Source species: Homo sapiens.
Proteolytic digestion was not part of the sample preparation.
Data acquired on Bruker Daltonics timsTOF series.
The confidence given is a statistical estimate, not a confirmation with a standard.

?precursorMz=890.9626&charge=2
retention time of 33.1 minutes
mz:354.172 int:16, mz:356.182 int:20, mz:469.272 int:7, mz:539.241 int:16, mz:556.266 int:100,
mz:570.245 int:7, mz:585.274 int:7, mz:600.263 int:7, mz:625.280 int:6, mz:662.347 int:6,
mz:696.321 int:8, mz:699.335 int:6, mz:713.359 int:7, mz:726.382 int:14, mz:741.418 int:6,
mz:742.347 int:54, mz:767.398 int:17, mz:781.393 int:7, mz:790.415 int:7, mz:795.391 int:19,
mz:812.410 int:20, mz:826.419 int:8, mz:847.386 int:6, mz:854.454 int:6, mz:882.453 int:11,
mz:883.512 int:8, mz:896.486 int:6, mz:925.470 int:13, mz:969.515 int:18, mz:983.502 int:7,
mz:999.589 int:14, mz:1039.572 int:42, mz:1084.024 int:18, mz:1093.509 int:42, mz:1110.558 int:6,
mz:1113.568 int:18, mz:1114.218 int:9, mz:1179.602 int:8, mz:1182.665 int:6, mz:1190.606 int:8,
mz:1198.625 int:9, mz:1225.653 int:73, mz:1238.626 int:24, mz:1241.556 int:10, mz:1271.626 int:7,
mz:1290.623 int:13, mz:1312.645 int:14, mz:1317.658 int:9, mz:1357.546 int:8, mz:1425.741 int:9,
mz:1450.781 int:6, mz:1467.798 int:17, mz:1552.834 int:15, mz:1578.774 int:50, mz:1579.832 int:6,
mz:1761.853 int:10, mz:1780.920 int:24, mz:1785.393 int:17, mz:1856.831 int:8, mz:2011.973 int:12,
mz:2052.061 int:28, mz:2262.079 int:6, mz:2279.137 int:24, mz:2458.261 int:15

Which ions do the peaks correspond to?
y5	556.266
y6	742.347
y8	969.515
y11	1312.645
y12	1425.741
b3	356.182
b4	469.272
b6	713.359
b7	812.410
b9	1039.572
b10	1225.653
b12	1450.781
b13	1578.774
y5-NH3	539.241
y10-H2O	1179.602
b6-NH3	696.321
b7-NH3	795.391
b13-NH3(2+)	781.393
prec-NH3(2+)	882.453
prec	1780.920
int. PQQ	354.172

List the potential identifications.
LNQIDEVKVWPQQPS
Probability correct: 0.99

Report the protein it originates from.
Alpha-2-HS-glycoprotein (AHSG, P02765), residues 60 to 74.

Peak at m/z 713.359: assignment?
m/z 713.359, ion b6, the first 6 residues (LNQIDE), charge 1+.

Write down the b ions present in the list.
b3, b4, b6, b7, b9, b10, b12 and b13.